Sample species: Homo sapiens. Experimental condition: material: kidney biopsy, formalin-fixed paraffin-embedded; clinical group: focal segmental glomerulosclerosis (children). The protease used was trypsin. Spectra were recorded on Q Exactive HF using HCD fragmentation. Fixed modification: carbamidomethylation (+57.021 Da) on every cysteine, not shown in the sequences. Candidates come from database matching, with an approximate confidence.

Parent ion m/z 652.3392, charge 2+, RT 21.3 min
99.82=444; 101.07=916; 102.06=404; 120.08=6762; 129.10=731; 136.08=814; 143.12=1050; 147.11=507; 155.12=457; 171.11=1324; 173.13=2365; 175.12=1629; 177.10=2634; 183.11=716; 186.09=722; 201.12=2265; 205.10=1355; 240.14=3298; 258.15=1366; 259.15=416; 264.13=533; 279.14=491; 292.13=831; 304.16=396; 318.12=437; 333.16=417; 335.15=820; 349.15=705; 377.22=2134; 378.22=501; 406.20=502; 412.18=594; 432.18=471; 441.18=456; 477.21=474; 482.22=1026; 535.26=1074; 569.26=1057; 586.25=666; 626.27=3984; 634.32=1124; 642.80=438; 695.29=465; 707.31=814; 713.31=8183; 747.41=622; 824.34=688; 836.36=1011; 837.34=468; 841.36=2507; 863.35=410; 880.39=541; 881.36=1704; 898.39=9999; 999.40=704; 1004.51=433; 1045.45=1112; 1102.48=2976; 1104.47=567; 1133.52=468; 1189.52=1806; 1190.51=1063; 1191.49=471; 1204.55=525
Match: VAEEQLVECVK
Estimated confidence: 90%
Alternative assignments: none close
Mods: only the fixed ones; Theoretical neutral mass: 1302.6490 Da; Error: +11.4 ppm; Intensity explained: 9%; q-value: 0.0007; Protein match: Plasmalemma vesicle-associated protein (PLVAP, Q9BX97); Organism: Homo sapiens
Fragment annotation: 171.11 = b2, 634.32 = y5, 535.26 = y4, 143.12 = a2, 101.07 = imm Q, 129.10 = y1-H2O, 747.41 = y6, 147.11 = y1, 1004.51 = y8, 102.06 = imm E
Likely also present: LSGFGQSGSFCR, 2+, precursor 651.80. Ions: 175.12 = y1, 201.12 = b2, 482.22 = y3, 626.27 = y5, 713.31 = y6, 841.36 = y7, 898.39 = y8, 1045.45 = y9